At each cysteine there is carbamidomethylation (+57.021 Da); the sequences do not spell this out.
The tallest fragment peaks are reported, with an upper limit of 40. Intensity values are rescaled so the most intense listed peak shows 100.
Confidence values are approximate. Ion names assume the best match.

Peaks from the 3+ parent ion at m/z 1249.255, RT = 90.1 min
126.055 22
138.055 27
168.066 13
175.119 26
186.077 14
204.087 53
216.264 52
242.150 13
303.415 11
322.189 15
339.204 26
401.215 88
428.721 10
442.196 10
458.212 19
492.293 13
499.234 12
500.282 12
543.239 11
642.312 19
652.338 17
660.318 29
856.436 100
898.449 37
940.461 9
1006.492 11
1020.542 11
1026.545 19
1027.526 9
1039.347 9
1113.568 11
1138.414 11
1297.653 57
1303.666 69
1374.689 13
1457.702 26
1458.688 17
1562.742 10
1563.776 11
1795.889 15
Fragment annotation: 175.12 -> y1 +R; 401.22 -> y3 +PE; 500.28 -> y4 +V; 660.32 -> y5 +C; 856.44 -> y7 +PV; 428.72 -> y7(2+); 1026.55 -> y9 +GL; 1113.57 -> y10 +S; 1297.65 -> y12 +PS; 1457.70 -> y13 +C; 1795.89 -> y16 +PLQ; 898.45 -> y16(2+); 1039.35 -> b9; 1138.41 -> b10 +V; 642.31 -> y5-H2O; 242.15 -> internal LQ; 339.20 -> internal PLQ; 499.23 -> internal PLQC
Plausible peptides: {"YDEESGENDVSLLQLEEPLQCPSSGLPVCVPER": "90%"}
Calculated mass: 3744.7135 Da
Measured neutral mass: 3744.743 Da

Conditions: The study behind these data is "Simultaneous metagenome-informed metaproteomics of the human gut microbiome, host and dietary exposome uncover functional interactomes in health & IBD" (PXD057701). Species in the dataset: Homo sapiens and Mus musculus. Stool lysed in 5% SDS, S-trap tryptic digestion, Oasis HLB cleanup; nanoUPLC HSS T3 C18, 155 min gradient; Q Exactive HF-X data-dependent Top10 label-free acquisition. Proteins were digested with trypsin. The fragments were produced by HCD.